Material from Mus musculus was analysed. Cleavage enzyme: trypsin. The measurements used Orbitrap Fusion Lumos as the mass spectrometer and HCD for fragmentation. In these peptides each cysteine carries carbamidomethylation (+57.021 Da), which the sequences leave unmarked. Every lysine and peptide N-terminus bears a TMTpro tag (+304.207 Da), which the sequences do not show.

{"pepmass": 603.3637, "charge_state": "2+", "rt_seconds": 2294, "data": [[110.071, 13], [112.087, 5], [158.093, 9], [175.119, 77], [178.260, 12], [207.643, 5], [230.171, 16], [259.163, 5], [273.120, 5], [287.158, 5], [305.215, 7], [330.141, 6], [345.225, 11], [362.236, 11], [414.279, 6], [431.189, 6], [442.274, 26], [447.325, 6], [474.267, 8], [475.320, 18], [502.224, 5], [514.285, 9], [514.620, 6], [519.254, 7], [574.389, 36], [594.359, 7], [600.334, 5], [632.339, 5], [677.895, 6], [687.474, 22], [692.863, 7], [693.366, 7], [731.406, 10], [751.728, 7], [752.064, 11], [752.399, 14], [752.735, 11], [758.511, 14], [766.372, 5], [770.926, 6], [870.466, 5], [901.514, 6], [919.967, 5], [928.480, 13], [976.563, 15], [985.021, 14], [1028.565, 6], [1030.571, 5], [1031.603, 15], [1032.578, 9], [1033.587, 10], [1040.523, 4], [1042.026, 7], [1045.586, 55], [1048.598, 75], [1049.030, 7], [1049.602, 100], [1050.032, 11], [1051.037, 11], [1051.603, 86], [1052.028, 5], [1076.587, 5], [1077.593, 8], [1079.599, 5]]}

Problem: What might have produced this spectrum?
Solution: GIVIATGDR [confident, 99%]

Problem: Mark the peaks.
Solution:
- imm. R-NH3, 112.09
- y1-NH3+, 158.09
- y1+, 175.12
- y2-NH3+, 273.12
- tag ion, 305.22
- y3-NH3+, 330.14
- b1+, 362.24
- y4-NH3+, 431.19
- a2+, 447.33
- b2+, 475.32
- y5-NH3+, 502.22
- y5+, 519.25
- b3+, 574.39
- parent-H2O++, 594.36
- y6+, 632.34
- b4+, 687.47
- y7+, 731.41
- b5+, 758.51
- b8+, 1031.60

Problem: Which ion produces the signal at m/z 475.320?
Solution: The peak at m/z 475.320 is b2+: the first 2 residues (GI), charge 1+.

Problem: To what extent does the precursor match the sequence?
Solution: The calculated value is m/z 603.3623, and the resulting error is +2.3 ppm.

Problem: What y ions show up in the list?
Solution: y1, y5, y6 and y7.

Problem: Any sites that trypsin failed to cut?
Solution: There are none.